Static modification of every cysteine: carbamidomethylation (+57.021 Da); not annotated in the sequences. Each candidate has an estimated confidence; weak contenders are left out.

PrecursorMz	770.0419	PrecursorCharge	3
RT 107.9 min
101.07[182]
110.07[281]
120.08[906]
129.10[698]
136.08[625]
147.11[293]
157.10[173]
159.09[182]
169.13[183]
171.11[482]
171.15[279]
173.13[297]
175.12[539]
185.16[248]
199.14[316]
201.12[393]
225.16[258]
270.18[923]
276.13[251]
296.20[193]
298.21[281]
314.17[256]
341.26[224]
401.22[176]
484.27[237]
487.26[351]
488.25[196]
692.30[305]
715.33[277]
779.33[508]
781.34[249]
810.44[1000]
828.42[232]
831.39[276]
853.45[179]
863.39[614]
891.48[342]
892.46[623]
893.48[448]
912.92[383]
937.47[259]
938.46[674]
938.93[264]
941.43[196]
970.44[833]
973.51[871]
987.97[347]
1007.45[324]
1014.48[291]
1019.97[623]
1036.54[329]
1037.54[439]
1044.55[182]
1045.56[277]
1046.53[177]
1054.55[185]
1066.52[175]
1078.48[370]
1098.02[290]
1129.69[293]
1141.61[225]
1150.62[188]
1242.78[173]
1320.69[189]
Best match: LGVVDVFQEDKADLSGM(+15.99)SPER, 99%
Modified residues: oxidation on M17 | Molecular formula: C98H158N26O36S | Calculated mass: 2307.1053 Da | Mass error: -0.6 ppm | Matched intensity: 41% | Cleavages seen: 13 of 20 | Source protein: Leukocyte elastase inhibitor (Serpinb9, O08797) | Measured neutral mass: 2307.104 Da | Order not shown by the fragments: F7-K11, D13-L14, G16-M17, P19-E20
Peak labels:
175.12  y(1)
401.22  y(3)
488.25  y(4)
692.30  y(6)
779.33  y(7)
1007.45  y(9)
1078.48  y(10)
863.39  y(15) 2+
912.92  y(16) 2+
970.44  y(17) 2+
1019.97  y(18) 2+
1098.02  y(20) 2+
171.11  b(2)
270.18  b(3)
484.27  b(5)
1014.48  y(10)-CH4SO
781.34  y(14)-NH3 2+
831.39  y(15)-CH4SO 2+
987.97  y(18)-CH4SO 2+
828.42  b(16)-H2O 2+
314.17  internal VVD
101.07  immonium Q
120.08  immonium F
Probable second peptide in the scan: VTAHVVSNEVIISFPSGSPPLR, 3+, precursor 769.42. Ions: b(2) 201.12, y(8) 810.44, b(9) 937.47, b(10) 1036.54, y(10) 1044.55

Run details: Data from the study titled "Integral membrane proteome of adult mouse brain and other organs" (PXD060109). The material is from Mus musculus. The protease used was trypsin.